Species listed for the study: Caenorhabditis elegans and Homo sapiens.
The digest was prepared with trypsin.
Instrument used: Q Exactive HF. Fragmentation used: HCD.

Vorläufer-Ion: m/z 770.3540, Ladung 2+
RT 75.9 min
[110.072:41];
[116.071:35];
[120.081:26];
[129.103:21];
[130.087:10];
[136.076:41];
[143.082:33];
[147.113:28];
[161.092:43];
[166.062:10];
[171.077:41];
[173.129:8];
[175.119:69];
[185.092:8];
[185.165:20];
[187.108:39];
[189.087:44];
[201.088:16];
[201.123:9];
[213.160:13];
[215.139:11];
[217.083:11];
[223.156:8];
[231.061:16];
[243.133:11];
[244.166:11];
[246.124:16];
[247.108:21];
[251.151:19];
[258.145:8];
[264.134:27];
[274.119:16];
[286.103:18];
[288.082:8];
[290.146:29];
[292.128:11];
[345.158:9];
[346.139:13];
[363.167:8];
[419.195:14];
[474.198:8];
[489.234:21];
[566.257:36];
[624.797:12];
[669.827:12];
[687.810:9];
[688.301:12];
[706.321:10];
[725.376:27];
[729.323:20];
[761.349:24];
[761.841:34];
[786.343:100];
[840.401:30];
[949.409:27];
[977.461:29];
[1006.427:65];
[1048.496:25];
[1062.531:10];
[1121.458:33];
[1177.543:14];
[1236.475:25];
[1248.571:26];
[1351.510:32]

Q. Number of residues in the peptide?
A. Residue count: 13.

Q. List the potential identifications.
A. QYAEAHDNAAFRF, secure

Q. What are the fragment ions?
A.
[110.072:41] H immonium;
[116.071:35] unknown;
[120.081:26] F immonium;
[129.103:21] unknown;
[130.087:10] unknown;
[136.076:41] Y immonium;
[143.082:33] unknown;
[147.113:28] unknown;
[161.092:43] unknown;
[166.062:10] unknown;
[171.077:41] unknown;
[173.129:8] unknown;
[175.119:69] unknown;
[185.092:8] unknown;
[185.165:20] unknown;
[187.108:39] unknown;
[189.087:44] unknown;
[201.088:16] unknown;
[201.123:9] unknown;
[213.160:13] unknown;
[215.139:11] unknown;
[217.083:11] unknown;
[223.156:8] unknown;
[231.061:16] unknown;
[243.133:11] unknown;
[244.166:11] unknown;
[246.124:16] unknown;
[247.108:21] unknown;
[251.151:19] unknown;
[258.145:8] unknown;
[264.134:27] a2;
[274.119:16] b2-18;
[286.103:18] unknown;
[288.082:8] unknown;
[290.146:29] unknown;
[292.128:11] b2;
[345.158:9] b3-18;
[346.139:13] b3-17;
[363.167:8] b3;
[419.195:14] unknown;
[474.198:8] b4-18;
[489.234:21] y8(2+);
[566.257:36] unknown;
[624.797:12] y11(2+);
[669.827:12] unknown;
[687.810:9] b12(2+);
[688.301:12] unknown;
[706.321:10] y12(2+);
[725.376:27] y6;
[729.323:20] unknown;
[761.349:24] parent-18(2+);
[761.841:34] parent-17(2+);
[786.343:100] unknown;
[840.401:30] y7;
[949.409:27] unknown;
[977.461:29] y8;
[1006.427:65] unknown;
[1048.496:25] y9;
[1062.531:10] unknown;
[1121.458:33] unknown;
[1177.543:14] y10;
[1236.475:25] unknown;
[1248.571:26] y11;
[1351.510:32] unknown
Apparently also in the isolation window: STDDDGYGYFEDR, 2+, precursor 770.30. Ions: y1 175.119, b2 189.087, y2 290.146, y4 566.257, y5 729.323, y6 786.343, y7 949.409, y8 1006.427, y9 1121.458, y10 1236.475, y11 1351.510